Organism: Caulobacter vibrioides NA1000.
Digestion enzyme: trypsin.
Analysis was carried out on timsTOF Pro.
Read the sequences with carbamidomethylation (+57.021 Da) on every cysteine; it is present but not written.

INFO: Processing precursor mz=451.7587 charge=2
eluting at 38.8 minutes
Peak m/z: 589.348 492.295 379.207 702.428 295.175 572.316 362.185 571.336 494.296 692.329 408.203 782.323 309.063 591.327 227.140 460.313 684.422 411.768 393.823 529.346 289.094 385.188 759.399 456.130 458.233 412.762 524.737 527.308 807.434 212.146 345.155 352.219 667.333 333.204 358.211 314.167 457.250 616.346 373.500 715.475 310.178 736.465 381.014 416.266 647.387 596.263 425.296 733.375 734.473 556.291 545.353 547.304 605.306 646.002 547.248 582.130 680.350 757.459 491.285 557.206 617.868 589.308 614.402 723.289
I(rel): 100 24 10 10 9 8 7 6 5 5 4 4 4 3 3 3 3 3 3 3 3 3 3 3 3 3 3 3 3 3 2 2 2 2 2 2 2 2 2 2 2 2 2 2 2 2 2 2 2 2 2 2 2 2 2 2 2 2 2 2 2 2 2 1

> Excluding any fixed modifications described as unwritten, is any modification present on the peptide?
No modification to report.

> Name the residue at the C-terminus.
Arginine [R].

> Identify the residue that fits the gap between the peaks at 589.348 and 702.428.
The residue mass of leucine or isoleucine (L/I) is 113.084, which matches the gap of 113.080.

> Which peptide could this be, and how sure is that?
EALPIFGR, very high, 98%

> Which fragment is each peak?
  589.35 y5
  492.30 y4
  379.21 y3
  702.43 y6
  295.18 y5++
  572.32 y5-NH3
  362.19 y3-NH3
  358.21 internal-PIF
  314.17 b3

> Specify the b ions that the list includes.
b3.

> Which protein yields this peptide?
FAD-dependent dehydrogenase (CCNA_01490, A0A0H3C7H0), residues 460 to 467.

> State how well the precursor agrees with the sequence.
By calculation the m/z is 451.7584, which means an error of +0.8 ppm.

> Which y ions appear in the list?
y3, y4, y5 and y6.